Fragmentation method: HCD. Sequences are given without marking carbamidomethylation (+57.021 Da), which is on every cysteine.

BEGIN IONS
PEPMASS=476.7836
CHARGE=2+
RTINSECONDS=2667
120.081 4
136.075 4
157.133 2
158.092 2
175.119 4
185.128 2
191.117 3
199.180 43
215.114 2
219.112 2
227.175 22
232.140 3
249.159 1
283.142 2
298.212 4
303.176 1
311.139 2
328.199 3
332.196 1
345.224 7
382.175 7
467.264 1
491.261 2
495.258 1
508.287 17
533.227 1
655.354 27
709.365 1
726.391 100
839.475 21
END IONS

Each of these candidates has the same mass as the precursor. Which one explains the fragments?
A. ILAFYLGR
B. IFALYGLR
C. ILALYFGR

Answer: A
Matched b and y ions: 9 for A, 5 for B and 7 for C.

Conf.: high, 99%
Matched peaks: y(1) at 175.119; y(2) at 232.140; y(3) at 345.224; y(4) at 508.287; y(5) at 655.354; y(6) at 726.391; y(7) at 839.475; b(2) at 227.175; b(3) at 298.212; y(1)-NH3 at 158.092; y(2)-NH3 at 215.114; y(3)-NH3 at 328.199; y(4)-NH3 at 491.261; y(6)-NH3 at 709.365; a(2) at 199.180; LA-CO internal at 157.133; LA internal at 185.128; AF-CO internal at 191.117; AF internal at 219.112; FY-CO internal at 283.142; FY internal at 311.139; LAF internal at 332.196; AFY internal at 382.175; LAFY internal at 495.258; immonium F at 120.081; immonium Y at 136.075